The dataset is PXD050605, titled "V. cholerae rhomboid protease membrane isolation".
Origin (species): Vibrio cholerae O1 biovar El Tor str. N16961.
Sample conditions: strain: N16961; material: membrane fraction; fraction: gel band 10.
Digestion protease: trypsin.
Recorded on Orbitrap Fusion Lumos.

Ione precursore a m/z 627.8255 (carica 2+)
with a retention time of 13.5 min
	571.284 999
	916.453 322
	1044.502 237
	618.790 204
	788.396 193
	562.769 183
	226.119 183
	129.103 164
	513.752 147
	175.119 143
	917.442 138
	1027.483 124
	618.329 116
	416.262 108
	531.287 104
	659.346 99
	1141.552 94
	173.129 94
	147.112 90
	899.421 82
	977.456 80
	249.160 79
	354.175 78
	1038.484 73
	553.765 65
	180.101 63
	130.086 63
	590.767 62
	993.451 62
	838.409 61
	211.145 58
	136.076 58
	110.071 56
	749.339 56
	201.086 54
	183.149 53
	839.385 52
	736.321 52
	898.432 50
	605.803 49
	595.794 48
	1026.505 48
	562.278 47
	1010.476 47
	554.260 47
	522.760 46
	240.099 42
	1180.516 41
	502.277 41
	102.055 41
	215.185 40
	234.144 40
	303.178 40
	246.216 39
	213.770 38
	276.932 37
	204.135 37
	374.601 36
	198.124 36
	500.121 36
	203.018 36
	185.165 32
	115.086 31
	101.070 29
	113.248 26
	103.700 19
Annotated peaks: 571.284 [y9++], 916.453 [y7+], 1044.502 [y8+], 788.396 [y6+], 562.769 [y9-NH3++], 226.119 [int PQ], 513.752 [y8-H2O++], 175.119 [y1+], 1027.483 [y8-NH3+], 416.262 [y3+], 531.287 [y4+], 659.346 [y5+], 1141.552 [y9+], 899.421 [y7-NH3+], 354.175 [int PQQ], 211.145 [b2+], 183.149 [a2+], 839.385 [b7+], 898.432 [y7-H2O+], 1026.505 [y8-H2O+], 562.278 [y9-H2O++], 522.760 [y8++], 102.055 [imm. E], 303.178 [y2+], 198.124 [int PQ-CO], 101.070 [imm. Q]
Possible peptides:
1. IPQQEQDLQR (prob. 99%)
Explained intensity: 59% | Bonds covered: 9 of 9 | From protein: HTH-type transcriptional regulator MalT (malT, Q9KNF3) | Species: Vibrio cholerae | Order not fixed by the main ion series: none